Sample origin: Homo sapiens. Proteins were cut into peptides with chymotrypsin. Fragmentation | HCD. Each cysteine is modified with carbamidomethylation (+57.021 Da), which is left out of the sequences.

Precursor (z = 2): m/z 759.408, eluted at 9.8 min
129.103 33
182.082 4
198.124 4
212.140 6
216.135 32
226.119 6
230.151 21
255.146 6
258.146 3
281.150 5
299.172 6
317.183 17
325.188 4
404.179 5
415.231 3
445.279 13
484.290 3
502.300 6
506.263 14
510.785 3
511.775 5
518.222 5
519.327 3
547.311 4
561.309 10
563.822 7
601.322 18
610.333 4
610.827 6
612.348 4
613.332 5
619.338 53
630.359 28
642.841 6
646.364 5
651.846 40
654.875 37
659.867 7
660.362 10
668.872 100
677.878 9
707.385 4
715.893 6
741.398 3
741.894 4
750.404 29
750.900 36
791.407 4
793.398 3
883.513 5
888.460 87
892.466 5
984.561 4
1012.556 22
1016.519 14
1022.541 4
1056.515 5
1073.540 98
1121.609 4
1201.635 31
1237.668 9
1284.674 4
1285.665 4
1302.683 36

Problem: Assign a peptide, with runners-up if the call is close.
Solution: SKTKGQPREPQVY, 99%

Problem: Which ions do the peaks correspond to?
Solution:
y(1) 182.082
b(2)-H2O 198.124
internal KT-H2O 212.140
b(2) 216.135
internal QP 226.119
internal KT 230.151
y(2) 281.150
b(3)-H2O 299.172
b(3) 317.183
internal PQV 325.188
internal TKGQ 415.231
b(4) 445.279
b(5)-H2O 484.290
b(5) 502.300
y(4) 506.263
y(10)^2+ 601.322
b(11)-H2O^2+ 610.333
b(11)-NH3^2+ 610.827
b(6)-H2O 612.348
b(6)-NH3 613.332
b(11)^2+ 619.338
b(6) 630.359
y(11)-H2O^2+ 642.841
y(11)^2+ 651.846
b(12)-H2O^2+ 659.867
b(12)-NH3^2+ 660.362
b(12)^2+ 668.872
y(12)-NH3^2+ 707.385
y(12)^2+ 715.893
prec-H2O^2+ 750.404
prec-NH3^2+ 750.900
y(6) 791.407
b(8) 883.513
y(7) 888.460
a(9) 984.561
b(9) 1012.556
y(8) 1016.519
y(9)-NH3 1056.515
y(9) 1073.540
y(10) 1201.635
b(11) 1237.668
y(11)-H2O 1284.674
y(11)-NH3 1285.665
y(11) 1302.683

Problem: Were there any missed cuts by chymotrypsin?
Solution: The peptide contains none.

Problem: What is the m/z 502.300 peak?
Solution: Ion: b(5). m/z: 502.300. Corresponds to the first 5 residues (SKTKG), charge 1+.

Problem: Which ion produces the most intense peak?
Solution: The peak at m/z 668.872 is assigned to b(12)^2+, which represents the first 12 residues (SKTKGQPREPQV), charge 2+.

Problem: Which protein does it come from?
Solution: Immunoglobulin heavy constant gamma 2 (IGHG2, P01859), residues 216 to 228 (other genes whose proteins hold it: 1).